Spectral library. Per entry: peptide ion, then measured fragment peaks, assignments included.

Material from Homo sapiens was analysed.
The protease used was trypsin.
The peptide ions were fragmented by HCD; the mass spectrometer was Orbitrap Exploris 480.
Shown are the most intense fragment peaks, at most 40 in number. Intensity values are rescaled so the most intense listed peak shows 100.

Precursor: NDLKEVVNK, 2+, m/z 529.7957
110.071 : 10%
120.080 : 20%
129.102 : 100% y1-H2O
130.086 : 24% y1-NH3
136.075 : 21%
147.112 : 35% y1
175.119 : 22%
184.072 : 7%
185.055 : 5%
187.144 : 6%
199.180 : 5%
201.124 : 8%
202.082 : 12% a2
209.090 : 5%
226.118 : 19%
230.077 : 36% b2
242.186 : 5% internal-LK
244.128 : 12% y2-NH3
261.155 : 29% y2
284.196 : 5%
303.202 : 8%
343.159 : 14% b3
355.270 : 5%
357.214 : 5% internal-DLK
358.718 : 6% y6²⁺
360.225 : 12% y3
415.260 : 11% y7²⁺
456.287 : 8%
459.293 : 9% y4
472.771 : 6% y8²⁺
521.284 : 8% p-NH3²⁺
570.326 : 6% y5-H2O
583.271 : 5% b5-NH3
585.320 : 5%
588.334 : 22% y5
600.297 : 12% b5
699.366 : 15% b6
716.429 : 24% y6
798.435 : 6% b7
829.515 : 9% y7
Assignment confidence: near certain, 99%

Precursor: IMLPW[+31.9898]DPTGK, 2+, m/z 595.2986
110.071 : 3%
120.081 : 9%
129.102 : 19% y1-H2O
130.086 : 3% y1-NH3
136.075 : 7%
147.112 : 8% y1
169.133 : 45%
172.115 : 3%
173.128 : 3%
175.119 : 4%
183.149 : 3% internal-LP-CO
185.092 : 4% internal-DP-CO
197.128 : 2%
201.122 : 4%
204.133 : 8% y2
211.144 : 4% internal-LP
213.086 : 3% internal-DP
217.136 : 100% a2
228.105 : 3%
245.131 : 58% b2
305.182 : 4% y3
316.128 : 5% internal-PW[+31.9898]
384.225 : 8% y4-H2O
402.234 : 57% y4
416.694 : 27% y7²⁺
431.155 : 20% internal-PW[+31.9898]D
473.235 : 4% y8²⁺
485.278 : 4%
517.260 : 8% y5
544.236 : 7% internal-LPW[+31.9898]D
611.246 : 3%
629.256 : 3% internal-PW[+31.9898]DPT
686.278 : 3% internal-PW[+31.9898]DPTG
718.303 : 8% y6-NH3
735.327 : 9% y6
814.370 : 5% y7-H2O
832.381 : 82% y7
934.564 : 4%
945.465 : 30% y8
1076.505 : 5% y9
Assignment confidence: very likely, 90%